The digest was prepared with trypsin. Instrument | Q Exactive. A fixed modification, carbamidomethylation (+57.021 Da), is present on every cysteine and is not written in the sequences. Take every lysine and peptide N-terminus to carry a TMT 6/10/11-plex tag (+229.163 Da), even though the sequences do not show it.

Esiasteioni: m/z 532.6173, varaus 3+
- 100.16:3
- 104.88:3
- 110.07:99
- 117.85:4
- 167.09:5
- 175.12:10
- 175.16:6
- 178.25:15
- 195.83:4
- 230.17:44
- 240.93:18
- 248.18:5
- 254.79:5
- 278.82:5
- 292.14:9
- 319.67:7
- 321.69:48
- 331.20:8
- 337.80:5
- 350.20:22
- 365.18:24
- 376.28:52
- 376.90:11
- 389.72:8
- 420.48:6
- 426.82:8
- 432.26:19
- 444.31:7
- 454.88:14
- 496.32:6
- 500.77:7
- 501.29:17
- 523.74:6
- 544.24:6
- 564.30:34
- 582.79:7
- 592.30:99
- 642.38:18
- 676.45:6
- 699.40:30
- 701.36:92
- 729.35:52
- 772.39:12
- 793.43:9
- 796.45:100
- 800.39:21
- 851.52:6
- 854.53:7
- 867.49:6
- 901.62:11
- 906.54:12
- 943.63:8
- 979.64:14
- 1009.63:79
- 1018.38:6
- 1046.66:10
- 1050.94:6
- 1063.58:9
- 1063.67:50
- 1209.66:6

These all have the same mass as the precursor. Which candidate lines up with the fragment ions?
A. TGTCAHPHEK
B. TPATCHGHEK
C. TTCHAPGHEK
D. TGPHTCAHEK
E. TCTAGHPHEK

Option C, TTCHAPGHEK.

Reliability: very high
Matched peaks:
110.07	immonium H
230.17	whole tag
292.14	int(PGH)
321.69	y(3)^2+
350.20	y(4)^2+
365.18	b(4)^2+
376.28	y(1)
389.72	y(5)-H2O^2+
432.26	b(2)
564.30	a(3)
582.79	y(8)^2+
592.30	b(3)
642.38	y(3)
699.40	y(4)
701.36	a(4)
729.35	b(4)
772.39	a(5)
796.45	y(5)
800.39	b(5)
867.49	y(6)